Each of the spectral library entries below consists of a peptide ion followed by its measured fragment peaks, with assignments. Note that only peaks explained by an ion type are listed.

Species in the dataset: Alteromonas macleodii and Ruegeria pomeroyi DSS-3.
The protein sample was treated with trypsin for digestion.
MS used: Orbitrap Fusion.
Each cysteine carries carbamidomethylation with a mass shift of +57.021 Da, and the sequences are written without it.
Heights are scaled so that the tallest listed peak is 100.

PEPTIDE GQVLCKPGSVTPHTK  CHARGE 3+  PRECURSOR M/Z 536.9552
155.081   3 (int PG)
158.092   5 (a2)
159.113   14 (int SV-CO)
169.061   45 (b2-NH3)
185.165   11 (int VL-CO)
186.087   98 (b2)
187.108   8 (int SV)
213.160   6 (int VL)
230.150   4 (y2-H2O)
235.119   19 (int PH)
239.114   3 (int HT)
246.127   7 (int LC-CO)
248.160   11 (y2)
268.129   4 (b3-NH3)
274.122   25 (int LC)
285.156   16 (b3)
289.133   45 (int CK)
367.210   4 (y3-H2O)
373.191   10 (int VLC)
385.220   8 (y3)
402.218   4 (int LCK)
462.251   5 (y9²⁺)
464.262   9 (y4-H2O)
482.272   35 (y4)
526.299   12 (y10²⁺)
583.319   8 (y5)
597.313   6 (y11-H2O²⁺)
606.313   12 (y11²⁺)
662.855   13 (y12²⁺)
712.391   8 (y13²⁺)
712.889   8 (y13²⁺ M+1)
769.421   4 (y7)
826.442   9 (y8)
905.485   16 (y9-H2O)
923.494   100 (y9)
1051.590   6 (y10)
1211.626   3 (y11)
Confidence in the match: near certain, 99%

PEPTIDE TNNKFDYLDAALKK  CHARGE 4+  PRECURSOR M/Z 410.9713
198.087   11 (b2-H2O)
216.097   17 (b2)
230.168   11 (y4²⁺)
257.197   14 (y2-H2O)
258.108   66 (int DAA)
265.686   19 (y5²⁺)
275.207   57 (y2)
300.155   26 (int LDA)
323.199   12 (y6²⁺)
371.192   21 (int LDAA)
379.740   14 (y7²⁺)
388.291   46 (y3)
459.328   50 (y4)
505.238   10 (int NKFD)
530.365   51 (y5)
645.392   100 (y6)
720.328   12 (b6)
758.474   23 (y7)
883.397   9 (b7)
Confidence in the match: near certain, 99%

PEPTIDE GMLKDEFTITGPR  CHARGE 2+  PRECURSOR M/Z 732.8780
158.092   2 (y1-NH3)
161.074   12 (a2)
175.119   12 (y1)
189.069   25 (b2)
242.186   21 (int LK)
244.129   3 (int KD)
255.145   4 (y2-NH3)
272.171   6 (y2)
302.153   4 (b3)
312.165   6 (y3-NH3)
329.193   9 (y3)
357.212   3 (int LKD)
413.213   5 (y4-NH3)
527.260   3 (b5-H2O)
543.325   9 (y5)
545.274   10 (b5)
573.795   4 (y10-NH3²⁺)
582.306   27 (y10²⁺)
638.848   11 (y11²⁺)
644.371   19 (y6)
674.316   4 (b6)
704.366   2 (y12²⁺)
723.875   5 (prec-H2O²⁺)
724.371   5 (prec-NH3²⁺)
791.442   28 (y7)
902.471   5 (y8-H2O)
920.481   35 (y8)
1035.509   100 (b9)
1163.604   40 (y10)
1276.685   10 (y11)
Confidence in the match: near certain, 99%